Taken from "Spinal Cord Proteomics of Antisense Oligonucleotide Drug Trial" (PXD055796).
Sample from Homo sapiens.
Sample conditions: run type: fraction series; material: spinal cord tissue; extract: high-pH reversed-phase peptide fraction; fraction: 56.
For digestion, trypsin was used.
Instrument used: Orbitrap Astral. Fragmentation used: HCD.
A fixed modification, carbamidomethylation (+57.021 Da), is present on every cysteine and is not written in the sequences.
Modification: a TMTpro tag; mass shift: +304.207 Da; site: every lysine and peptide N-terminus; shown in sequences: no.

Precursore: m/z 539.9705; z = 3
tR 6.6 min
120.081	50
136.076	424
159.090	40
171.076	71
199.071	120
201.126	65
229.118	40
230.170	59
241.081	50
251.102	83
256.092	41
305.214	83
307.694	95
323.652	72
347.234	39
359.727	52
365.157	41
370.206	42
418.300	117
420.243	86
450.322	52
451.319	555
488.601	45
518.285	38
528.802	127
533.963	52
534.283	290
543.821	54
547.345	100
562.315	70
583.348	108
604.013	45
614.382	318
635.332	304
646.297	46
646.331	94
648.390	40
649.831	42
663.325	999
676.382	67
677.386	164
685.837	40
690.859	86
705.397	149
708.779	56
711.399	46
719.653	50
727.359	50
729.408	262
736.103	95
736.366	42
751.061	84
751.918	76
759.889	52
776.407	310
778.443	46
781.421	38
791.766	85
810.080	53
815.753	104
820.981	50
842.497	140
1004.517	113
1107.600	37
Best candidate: DNEILDYK
Certainty: very strong
Matched intensity: 57%; Bond coverage: 7 of 7; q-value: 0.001; Protein match: Actin-binding LIM protein 1 (ABLIM1, O14639); Species: Homo sapiens; Specificity: one end was not made by the enzyme
Fragment assignments: 451.319 y1+, 614.382 y2+, 307.694 y2++, 729.408 y3+, 842.497 y4+, 420.243 b1+, 534.283 b2+, 663.325 b3+, 776.407 b4+, 1004.517 b6+, 711.399 y3-H2O+, 646.297 b3-NH3+, 635.332 a3+, 533.963 parent-H2O+++, 229.118 int(LD), 136.076 immonium Y, 305.214 intact tag